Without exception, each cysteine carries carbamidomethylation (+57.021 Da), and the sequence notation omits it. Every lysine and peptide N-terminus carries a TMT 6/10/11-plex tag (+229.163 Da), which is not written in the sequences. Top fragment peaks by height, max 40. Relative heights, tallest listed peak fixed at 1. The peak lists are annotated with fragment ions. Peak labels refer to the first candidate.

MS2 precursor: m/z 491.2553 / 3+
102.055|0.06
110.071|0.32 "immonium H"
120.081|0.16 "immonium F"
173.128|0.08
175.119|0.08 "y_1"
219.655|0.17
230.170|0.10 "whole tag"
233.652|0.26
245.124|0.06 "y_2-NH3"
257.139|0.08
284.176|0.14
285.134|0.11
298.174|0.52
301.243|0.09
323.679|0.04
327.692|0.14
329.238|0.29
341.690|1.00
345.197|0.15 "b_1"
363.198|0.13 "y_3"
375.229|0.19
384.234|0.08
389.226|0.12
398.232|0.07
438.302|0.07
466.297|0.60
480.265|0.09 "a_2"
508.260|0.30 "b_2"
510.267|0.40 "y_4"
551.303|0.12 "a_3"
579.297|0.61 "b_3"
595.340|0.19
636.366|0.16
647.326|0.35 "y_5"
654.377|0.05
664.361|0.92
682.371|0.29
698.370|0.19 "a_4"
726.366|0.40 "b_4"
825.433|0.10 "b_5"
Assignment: DYAFVHFTSR, probability 0.99
Modifications: only the fixed ones; Precursor error: -1.2 ppm; Matched intensity: 38%; Bond coverage: 8 of 9; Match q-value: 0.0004; Taxon: Mus musculus; Measured neutral mass: 1470.744 Da

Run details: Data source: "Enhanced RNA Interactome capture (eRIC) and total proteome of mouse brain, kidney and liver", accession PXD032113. Taxonomy: Mus musculus. The peptides result from digestion with trypsin. MS instrument: Orbitrap Fusion Lumos.